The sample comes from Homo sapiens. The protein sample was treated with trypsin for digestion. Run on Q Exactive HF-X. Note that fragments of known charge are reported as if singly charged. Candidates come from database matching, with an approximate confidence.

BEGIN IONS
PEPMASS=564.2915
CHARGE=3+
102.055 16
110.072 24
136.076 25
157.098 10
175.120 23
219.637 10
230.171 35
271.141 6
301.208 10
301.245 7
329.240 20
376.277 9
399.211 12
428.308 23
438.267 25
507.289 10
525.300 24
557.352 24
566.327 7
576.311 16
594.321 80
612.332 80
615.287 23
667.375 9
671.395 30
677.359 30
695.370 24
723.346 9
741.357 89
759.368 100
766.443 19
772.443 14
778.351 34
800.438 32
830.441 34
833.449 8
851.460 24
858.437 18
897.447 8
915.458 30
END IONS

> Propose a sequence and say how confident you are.
* [TMT6plex]-VVENEIYSESHR	confident

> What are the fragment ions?
102.055 (immonium E), 110.072 (immonium H), 136.076 (immonium Y), 175.120 (y1), 230.171 (whole tag), 301.245 (a1), 329.240 (b1), 399.211 (y3), 428.308 (b2), 557.352 (b3), 615.287 (y5), 671.395 (b4), 772.443 (a5), 778.351 (y6), 800.438 (b5)

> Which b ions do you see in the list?
b1, b2, b3, b4 and b5.

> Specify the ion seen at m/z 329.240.
Peak m/z 329.240 -> b1: the first residue (V), charge 1+.

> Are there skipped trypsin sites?
None present.